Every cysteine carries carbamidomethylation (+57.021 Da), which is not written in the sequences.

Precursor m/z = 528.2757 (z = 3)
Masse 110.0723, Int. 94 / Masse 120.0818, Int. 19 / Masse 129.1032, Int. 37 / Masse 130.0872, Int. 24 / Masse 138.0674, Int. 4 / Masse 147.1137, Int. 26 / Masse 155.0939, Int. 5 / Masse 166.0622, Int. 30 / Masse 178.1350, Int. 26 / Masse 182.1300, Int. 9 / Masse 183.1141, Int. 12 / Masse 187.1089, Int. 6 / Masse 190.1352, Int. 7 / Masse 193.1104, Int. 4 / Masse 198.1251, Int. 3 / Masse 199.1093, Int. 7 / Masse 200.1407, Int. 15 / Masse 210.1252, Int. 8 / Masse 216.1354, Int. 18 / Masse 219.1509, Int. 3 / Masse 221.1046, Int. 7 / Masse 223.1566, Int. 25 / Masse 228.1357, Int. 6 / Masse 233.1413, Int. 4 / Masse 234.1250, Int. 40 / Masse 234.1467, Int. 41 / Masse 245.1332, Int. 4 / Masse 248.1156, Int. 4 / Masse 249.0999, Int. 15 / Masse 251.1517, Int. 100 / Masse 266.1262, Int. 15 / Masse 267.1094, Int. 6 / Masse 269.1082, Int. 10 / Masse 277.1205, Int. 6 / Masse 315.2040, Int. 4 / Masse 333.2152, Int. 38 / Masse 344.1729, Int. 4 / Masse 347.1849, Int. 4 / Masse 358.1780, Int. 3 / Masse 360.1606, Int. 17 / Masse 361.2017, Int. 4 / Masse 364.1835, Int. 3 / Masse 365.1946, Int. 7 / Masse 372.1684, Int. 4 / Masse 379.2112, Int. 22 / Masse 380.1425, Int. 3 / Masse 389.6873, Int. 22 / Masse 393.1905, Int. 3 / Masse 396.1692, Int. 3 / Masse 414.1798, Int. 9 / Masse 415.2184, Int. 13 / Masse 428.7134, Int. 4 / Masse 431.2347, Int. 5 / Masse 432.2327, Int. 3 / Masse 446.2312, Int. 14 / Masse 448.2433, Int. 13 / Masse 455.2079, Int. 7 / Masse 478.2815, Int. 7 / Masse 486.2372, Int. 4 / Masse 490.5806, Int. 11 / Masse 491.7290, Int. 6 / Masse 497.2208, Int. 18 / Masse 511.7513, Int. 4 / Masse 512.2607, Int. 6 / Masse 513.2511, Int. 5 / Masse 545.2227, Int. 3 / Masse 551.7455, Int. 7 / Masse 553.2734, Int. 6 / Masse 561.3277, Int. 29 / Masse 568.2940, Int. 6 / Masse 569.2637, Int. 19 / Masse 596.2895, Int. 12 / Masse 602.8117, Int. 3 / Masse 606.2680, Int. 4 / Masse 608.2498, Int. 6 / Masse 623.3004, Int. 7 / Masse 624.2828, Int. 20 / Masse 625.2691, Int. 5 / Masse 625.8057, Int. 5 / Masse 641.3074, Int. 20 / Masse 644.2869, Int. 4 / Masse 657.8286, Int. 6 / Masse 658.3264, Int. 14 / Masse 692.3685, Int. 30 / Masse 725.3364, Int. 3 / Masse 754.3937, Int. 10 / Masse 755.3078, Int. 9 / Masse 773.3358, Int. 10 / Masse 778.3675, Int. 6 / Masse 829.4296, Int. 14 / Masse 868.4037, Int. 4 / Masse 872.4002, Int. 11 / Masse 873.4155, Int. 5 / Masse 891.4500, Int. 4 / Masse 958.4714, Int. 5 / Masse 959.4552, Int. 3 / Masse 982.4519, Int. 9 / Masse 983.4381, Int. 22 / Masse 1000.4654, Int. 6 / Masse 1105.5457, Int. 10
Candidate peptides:
1. LHQVFEHMLDVSK (0.99)
PTMs: none; Chemical formula: C71H111N19O20S; Theoretical neutral mass: 1581.7973 Da; Precursor mass error: +5.0 ppm; Explained intensity: 65%; Cleavages seen: 12 of 12; Protein's organism: Homo sapiens; Residues the ladder does not order: none
Fragment matches:
m/z 251.1517: b2
m/z 110.0723: imm(H)
m/z 234.1467: y2
m/z 333.2152: y3
m/z 129.1032: y1-H2O
m/z 692.3685: y6
m/z 561.3277: y5
m/z 147.1137: y1
m/z 223.1566: a2
m/z 130.0872: y1-NH3
m/z 379.2112: b3
m/z 120.0818: imm(F)
m/z 497.2208: int. HMLD
m/z 216.1354: y2-H2O
m/z 360.1606: int. MLD
m/z 266.1262: int. HQ
m/z 200.1407: int. QV-CO
m/z 249.0999: int. EH-H2O
m/z 658.3264: y11-NH3^2
m/z 829.4296: y7
m/z 446.2312: b7^2
m/z 448.2433: y4
m/z 415.2184: y7^2
m/z 490.5806: y12^3
m/z 754.3937: b6
m/z 269.1082: int. HM
m/z 1105.5457: y9
m/z 414.1798: int. FEH
m/z 365.1946: int. HQV
m/z 478.2815: b4
m/z 267.1094: int. EH
m/z 277.1205: int. FE
m/z 187.1089: int. VS
m/z 657.8286: y11-H2O^2
m/z 553.2734: y9^2
m/z 568.2940: b9^2
m/z 228.1357: int. QV
m/z 625.8057: b10^2
m/z 513.2511: int. VFEH
m/z 958.4714: y8
m/z 233.1413: b2-H2O
m/z 891.4500: b7
m/z 315.2040: y3-H2O
m/z 245.1332: int. ML
m/z 361.2017: b3-H2O
m/z 511.7513: b8^2
m/z 602.8117: y10^2
m/z 545.2227: int. FEHM
m/z 396.1692: int. FEH-H2O

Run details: Sample origin: Homo sapiens. Fragmentation: HCD.